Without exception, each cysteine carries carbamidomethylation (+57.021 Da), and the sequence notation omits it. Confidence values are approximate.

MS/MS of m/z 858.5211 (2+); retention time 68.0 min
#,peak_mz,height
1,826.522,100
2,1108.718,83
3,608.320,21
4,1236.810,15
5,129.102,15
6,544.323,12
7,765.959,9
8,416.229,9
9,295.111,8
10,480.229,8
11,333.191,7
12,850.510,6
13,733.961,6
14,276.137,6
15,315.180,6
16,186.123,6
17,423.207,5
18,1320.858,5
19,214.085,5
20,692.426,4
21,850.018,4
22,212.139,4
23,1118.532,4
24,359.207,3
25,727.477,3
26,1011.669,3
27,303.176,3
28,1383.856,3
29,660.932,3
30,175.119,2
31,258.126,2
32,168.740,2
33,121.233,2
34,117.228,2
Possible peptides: {"GKFM(ox)KPGKVVLVLAGR": "99%"}
Mods: oxidation on M4
Theoretical neutral mass: 1715.0280 Da
Error: -0.2 ppm
Matched intensity: 85%
From protein: Large ribosomal subunit protein eL27 (RPL27, P61353)
Neutral mass: 1715.028 Da
Residues the ladder does not order: G1-K2, G7-V9, V10-L13, A14-G15
Annotation:
y1 175.12
y3 303.18
y7 727.48
y10 1011.67
y11 1108.72
y12 1236.81
y13 1383.86
y13++ 692.43
y14++ 765.96
b2 186.12
b3 333.19
b4 480.23
b5 608.32
y14-CH4SO++ 733.96
b3-H2O 315.18
b4-CH4SO 416.23
b5-CH4SO 544.32
prec-CH4SO++ 826.52
M(ox)K internal 276.14
FM(ox) internal 295.11
KFM(ox) internal 423.21

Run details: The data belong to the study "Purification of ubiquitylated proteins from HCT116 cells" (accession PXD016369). In terms of species, the sample is from Homo sapiens. Cleaved with trypsin. The peptides were measured on Q Exactive.